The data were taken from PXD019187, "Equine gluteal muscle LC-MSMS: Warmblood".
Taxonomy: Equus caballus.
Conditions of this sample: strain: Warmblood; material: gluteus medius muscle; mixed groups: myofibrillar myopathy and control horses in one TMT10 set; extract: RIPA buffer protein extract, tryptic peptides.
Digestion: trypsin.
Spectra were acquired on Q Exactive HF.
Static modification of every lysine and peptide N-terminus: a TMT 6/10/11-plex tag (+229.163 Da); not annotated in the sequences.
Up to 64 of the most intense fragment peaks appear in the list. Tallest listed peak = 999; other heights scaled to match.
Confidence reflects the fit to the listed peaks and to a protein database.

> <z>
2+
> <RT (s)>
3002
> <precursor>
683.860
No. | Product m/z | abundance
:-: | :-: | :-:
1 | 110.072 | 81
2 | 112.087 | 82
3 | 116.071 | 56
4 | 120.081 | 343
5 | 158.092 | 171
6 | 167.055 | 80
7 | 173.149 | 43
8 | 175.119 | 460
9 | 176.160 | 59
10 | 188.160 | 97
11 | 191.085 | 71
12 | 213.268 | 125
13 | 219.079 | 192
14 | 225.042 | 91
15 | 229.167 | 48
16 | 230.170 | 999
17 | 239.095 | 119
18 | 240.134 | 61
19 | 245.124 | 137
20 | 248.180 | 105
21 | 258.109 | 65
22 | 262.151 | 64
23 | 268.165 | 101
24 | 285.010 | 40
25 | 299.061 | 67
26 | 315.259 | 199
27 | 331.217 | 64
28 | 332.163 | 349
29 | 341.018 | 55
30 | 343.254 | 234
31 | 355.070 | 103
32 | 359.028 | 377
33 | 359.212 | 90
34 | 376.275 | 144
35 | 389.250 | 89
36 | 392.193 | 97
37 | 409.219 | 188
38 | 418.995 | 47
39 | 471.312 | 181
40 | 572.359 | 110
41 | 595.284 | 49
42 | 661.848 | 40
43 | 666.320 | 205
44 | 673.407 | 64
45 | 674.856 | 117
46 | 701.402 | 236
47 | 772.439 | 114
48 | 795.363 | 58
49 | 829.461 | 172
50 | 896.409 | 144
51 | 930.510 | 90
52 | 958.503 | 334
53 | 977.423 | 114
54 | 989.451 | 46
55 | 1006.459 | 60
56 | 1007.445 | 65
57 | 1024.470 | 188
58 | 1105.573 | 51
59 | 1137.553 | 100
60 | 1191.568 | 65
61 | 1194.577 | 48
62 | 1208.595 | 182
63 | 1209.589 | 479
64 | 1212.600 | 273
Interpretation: LQTEAGEFSR
Confidence in the match: 0.99
Mods: only the fixed ones
Monoisotopic mass: 1365.7091 Da
Bond coverage: 9 of 9
Order not shown by the fragments: none
Annotated peaks: [(230.170, "tag ion"), (175.119, "y1"), (120.081, "imm F"), (958.503, "b7"), (701.402, "b4"), (343.254, "b1"), (666.320, "y6"), (315.259, "a1"), (409.219, "y3"), (1024.470, "y9"), (471.312, "b2"), (829.461, "b6"), (158.092, "y1-NH3"), (896.409, "y8"), (245.124, "y2-NH3"), (674.856, "precursor-H2O^2"), (772.439, "b5"), (572.359, "b3"), (392.193, "y3-NH3"), (930.510, "a7"), (112.087, "imm R-NH3"), (1007.445, "y9-NH3"), (258.109, "EAG internal"), (262.151, "y2"), (673.407, "a4"), (1006.459, "y9-H2O"), (795.363, "y7"), (1105.573, "b8"), (595.284, "y5")]